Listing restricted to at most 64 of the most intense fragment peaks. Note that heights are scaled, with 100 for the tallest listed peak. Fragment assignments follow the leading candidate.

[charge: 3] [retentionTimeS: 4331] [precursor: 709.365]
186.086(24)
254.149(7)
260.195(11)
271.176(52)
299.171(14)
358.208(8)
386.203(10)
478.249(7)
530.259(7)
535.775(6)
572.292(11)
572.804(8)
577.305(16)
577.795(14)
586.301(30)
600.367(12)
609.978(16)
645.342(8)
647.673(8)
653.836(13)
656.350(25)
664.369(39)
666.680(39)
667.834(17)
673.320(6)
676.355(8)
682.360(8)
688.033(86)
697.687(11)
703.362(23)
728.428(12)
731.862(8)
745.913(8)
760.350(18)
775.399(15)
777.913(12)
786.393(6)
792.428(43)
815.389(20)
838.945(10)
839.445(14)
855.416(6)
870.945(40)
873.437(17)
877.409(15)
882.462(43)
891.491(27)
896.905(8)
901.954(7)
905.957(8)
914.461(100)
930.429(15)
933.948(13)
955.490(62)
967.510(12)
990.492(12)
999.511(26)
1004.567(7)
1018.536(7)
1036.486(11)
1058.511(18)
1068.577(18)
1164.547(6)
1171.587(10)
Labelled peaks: 260.195 y2; 664.369 y6; 792.428 y7; 955.490 y8; 478.249 y8++; 1068.577 y9; 656.350 y11++; 777.913 y13++; 870.945 y15++; 914.461 y16++; 647.673 y17+++; 999.511 y18++; 666.680 y18+++; 186.086 b3; 299.171 b4; 386.203 b5; 815.389 b9; 1058.511 b11; 1171.587 b12; 586.301 b12++; 667.834 b13++; 731.862 b14++; 877.409 b17++; 933.948 b18++; 990.492 b19++; 600.367 y6-CH4SO; 728.428 y7-CH4SO; 775.399 y7-NH3; 891.491 y8-CH4SO; 745.913 y13-CH4SO++; 838.945 y15-CH4SO++; 882.462 y16-CH4SO++; 967.510 y18-CH4SO++; 271.176 a4; 358.208 a5; 688.033 prec-CH4SO+++; 703.362 prec-H2O+++; 839.445 y15-CH4SO++ isotope
Peptide: GAGLSGEKDDKLYQSGM(ox)LLK - 99%
Molecular formula: C91H152N24O32S | Theoretical neutral mass: 2125.0725 Da | Explained intensity: 79% | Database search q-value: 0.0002 | Protein's organism: Enterocloster citroniae | Order taken from the database: G1-A2, G6-E7, K8-D9, D10-K11, S15-M17

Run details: Sample details: material: cell lysate; treatment: vehicle (DMSO); time: 4 h. Digestion: trypsin. MS instrument: Orbitrap Fusion.